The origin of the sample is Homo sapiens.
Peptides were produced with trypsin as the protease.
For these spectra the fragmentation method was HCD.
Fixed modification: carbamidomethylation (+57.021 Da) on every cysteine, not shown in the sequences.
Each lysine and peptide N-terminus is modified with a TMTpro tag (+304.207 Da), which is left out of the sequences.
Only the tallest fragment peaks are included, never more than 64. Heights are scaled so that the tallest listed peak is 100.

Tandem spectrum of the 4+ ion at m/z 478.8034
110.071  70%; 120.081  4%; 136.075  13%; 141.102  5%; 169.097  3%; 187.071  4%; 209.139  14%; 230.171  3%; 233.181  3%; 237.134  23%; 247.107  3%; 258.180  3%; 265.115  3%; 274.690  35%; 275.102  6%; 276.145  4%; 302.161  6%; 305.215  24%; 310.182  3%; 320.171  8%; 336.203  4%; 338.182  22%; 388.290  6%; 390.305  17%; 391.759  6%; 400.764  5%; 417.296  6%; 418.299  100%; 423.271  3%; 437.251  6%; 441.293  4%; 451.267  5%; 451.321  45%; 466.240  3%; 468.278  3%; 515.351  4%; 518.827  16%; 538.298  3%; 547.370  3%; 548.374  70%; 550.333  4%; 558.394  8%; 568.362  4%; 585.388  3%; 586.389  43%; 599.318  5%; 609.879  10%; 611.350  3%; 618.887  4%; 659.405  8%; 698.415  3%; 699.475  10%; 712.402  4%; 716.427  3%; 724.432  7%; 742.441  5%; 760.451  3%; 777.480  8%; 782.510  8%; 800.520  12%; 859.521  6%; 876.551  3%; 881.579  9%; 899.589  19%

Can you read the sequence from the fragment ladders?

For the precursor at m/z 478.8034 in charge state 4+, the neutral mass is 1911.184 Da.

y series read C-terminus first; origin at water plus a proton (19.018):
y1 451.321: +432.303 = K(+304.21)
y2 548.374: +97.053 = P
y4 777.480: +229.106 = tentatively Q + T, order unknown
y5 876.551: +99.071 = V
Subtracting the last y ion from MH+: 1035.64 = a gap, left open

Beginning at a proton (1.007), read the b ions from the N-terminus:
b1 418.299: +417.292 = L/I with the terminal +304.21
b2 515.351: +97.052 = P
b3 586.389: +71.038 = A
b4 699.475: +113.086 = L/I
b5 800.520: +101.045 = T
b6 899.589: +99.069 = V

Between the cleavages of b 899.589 and y 876.551, by the precursor mass: 137.06 = H

Together the steps give LPALTVHV[229.106 Da]PK, with each open stretch written as its mass. Mass does not tell L from I, so L stands for either.

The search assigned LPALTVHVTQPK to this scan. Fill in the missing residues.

The gap of 229.106 is TQ, calculated 229.106.
Peptide mass: 1911.180 Da (calculated).

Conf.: 99%
Fragment matches:
mz,ion
451.32,y(1)
548.37,y(2)
274.69,y(2)^2
777.48,y(4)
876.55,y(5)
418.30,b(1)
515.35,b(2)
586.39,b(3)
699.48,b(4)
800.52,b(5)
899.59,b(6)
518.83,b(7)^2
568.36,b(8)^2
618.89,b(9)^2
659.41,y(3)-NH3
760.45,y(4)-NH3
859.52,y(5)-NH3
782.51,b(5)-H2O
881.58,b(6)-H2O
609.88,b(9)-H2O^2
390.31,a(1)
558.39,a(3)
141.10,int PA-CO
169.10,int PA
209.14,int VH-CO
237.13,int VH
320.17,int TVH-H2O
336.20,int VHV
338.18,int TVH
437.25,int TVHV
451.27,int LTVH
466.24,int HVTQ
110.07,immonium H
305.22,cleaved tag